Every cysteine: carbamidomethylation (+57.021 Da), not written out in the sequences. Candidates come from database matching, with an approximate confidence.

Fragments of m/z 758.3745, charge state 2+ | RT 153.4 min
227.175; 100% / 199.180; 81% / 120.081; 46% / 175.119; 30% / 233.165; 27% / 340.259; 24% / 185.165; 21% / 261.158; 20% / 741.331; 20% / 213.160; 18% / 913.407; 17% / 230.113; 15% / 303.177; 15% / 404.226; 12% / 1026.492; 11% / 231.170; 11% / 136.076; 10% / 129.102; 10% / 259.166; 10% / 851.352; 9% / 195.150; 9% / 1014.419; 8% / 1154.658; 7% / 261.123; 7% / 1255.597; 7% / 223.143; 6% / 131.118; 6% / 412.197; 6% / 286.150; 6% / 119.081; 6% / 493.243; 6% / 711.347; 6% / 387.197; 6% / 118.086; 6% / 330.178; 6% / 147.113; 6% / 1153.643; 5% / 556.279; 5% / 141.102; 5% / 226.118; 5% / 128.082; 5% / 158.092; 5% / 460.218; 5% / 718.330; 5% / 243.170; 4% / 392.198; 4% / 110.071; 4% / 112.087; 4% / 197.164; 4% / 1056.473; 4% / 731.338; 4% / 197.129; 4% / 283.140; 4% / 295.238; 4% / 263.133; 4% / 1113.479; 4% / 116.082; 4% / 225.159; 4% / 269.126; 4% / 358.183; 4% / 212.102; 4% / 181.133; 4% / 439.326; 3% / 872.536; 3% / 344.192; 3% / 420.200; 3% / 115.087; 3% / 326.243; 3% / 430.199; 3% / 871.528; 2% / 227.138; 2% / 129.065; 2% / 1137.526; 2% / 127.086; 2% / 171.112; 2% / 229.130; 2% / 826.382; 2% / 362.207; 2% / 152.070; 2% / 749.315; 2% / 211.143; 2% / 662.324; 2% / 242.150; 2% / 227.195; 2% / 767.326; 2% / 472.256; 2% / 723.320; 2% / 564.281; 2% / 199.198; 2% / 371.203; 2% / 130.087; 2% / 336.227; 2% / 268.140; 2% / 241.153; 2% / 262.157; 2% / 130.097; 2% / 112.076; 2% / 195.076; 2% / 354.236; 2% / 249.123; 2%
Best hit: FLTQLSDFATMNK (0.90)
Matched intensity: 22%
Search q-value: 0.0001
Species: Taeniopygia guttata
Assignments:
- F immonium, 120.081
- y1-H2O, 129.102
- y1-NH3, 130.087
- y1, 147.113
- a2, 233.165
- b2, 261.158
- b3-H2O, 344.192
- b3, 362.207
- y3, 392.198
- b4-H2O, 472.256
- y4, 493.243
- y5, 564.281
- y6, 711.347
- y7, 826.382
- y8, 913.407
- y9, 1026.492
- y10-NH3, 1137.526
- b11, 1255.597

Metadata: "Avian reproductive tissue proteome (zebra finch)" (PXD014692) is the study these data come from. The specimen is from Taeniopygia guttata. Gonads dounced in RIPA buffer, 150 µg protein run on NuPAGE gel, 4 molecular-weight fractions per sample, in-gel trypsin digestion, StageTip desalting; EASY-nLC 1200 C18 215-min gradient, Q Exactive HF Top20 DDA, MaxQuant LFQ. Sample conditions: run type: fraction series; extract: RIPA buffer protein extract, SDS-PAGE in-gel tryptic digest. Protease for the digest: trypsin. Fragmentation method: HCD.